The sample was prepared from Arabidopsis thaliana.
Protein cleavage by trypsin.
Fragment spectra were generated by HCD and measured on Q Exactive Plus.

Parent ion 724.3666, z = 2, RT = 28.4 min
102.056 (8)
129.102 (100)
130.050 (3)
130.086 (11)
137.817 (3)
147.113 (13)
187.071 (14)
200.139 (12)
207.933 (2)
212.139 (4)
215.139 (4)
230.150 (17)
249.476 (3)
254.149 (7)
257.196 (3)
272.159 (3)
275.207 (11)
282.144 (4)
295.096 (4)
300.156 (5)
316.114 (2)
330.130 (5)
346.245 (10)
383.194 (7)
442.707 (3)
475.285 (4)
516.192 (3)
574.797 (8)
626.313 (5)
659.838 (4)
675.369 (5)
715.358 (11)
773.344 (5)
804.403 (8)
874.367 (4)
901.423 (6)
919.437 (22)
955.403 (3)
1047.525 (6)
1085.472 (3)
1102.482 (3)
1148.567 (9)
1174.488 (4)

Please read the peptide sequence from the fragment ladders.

For precursor m/z 724.3666 and charge 2+: neutral mass 1446.719 Da.

Take water plus a proton (19.018) as the start and read the y series from the C-terminus:
y1 147.113: +128.095 = K
y2 275.207: +128.094 = K
y3 346.245: +71.038 = A
y4 475.285: +129.040 = E
y6 675.369: +200.084 = a gap that could be A + E
y7 804.403: +129.034 = E
y8 919.437: +115.034 = D
y9 1047.525: +128.088 = K
y10 1148.567: +101.042 = T
Going from the last y ion to the whole peptide (MH+): 299.16 = a gap that could be L/I + W

The b ions, taken from the N-terminus, build up from a proton (1.007):
b(n) 187.071: +186.064 = a gap that could be W, or A + D, or E + G
b(n) 300.156: +113.085 = L/I
b(n) 1102.482: +802.326 = a gap that this step does not resolve
End of the b ladder to MH+ - H2O: 327.23 = a gap that this step does not resolve

These steps get as far as <186.064>LTKDE<200.084>EAKK, leaving the gaps open. L = Leu or Ile.

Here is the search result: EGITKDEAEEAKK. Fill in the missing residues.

EG accounts for the 186.064 gap (calc. 186.064).
AE accounts for the 200.084 gap (calc. 200.080).
Calculated mass 1446.720 Da; observed 1446.719 Da.

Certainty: 0.99
Annotated peaks:
- y1 +K, 147.11
- y2 +K, 275.21
- y3 +A, 346.25
- y4 +E, 475.29
- y6 +AE, 675.37
- y7 +E, 804.40
- y8 +D, 919.44
- y9 +K, 1047.53
- y10 +T, 1148.57
- y10²⁺, 574.80
- y12²⁺ +GI, 659.84
- b2 +EG, 187.07
- b3 +I, 300.16
- b10, 1102.48
- y1-H2O, 129.10
- y1-NH3, 130.09
- y2-H2O, 257.20
- y8-H2O, 901.42
- b3-H2O, 282.14
- b4-H2O, 383.19
- b6-H2O, 626.31
- b10-NH3, 1085.47
- a1, 102.06
- a3, 272.16
- prec-H2O²⁺, 715.36
- int(AK), 200.14
- int(TK-H2O), 212.14
- int(IT), 215.14
- int(TK), 230.15
- int(DEA), 316.11
- int(EAE), 330.13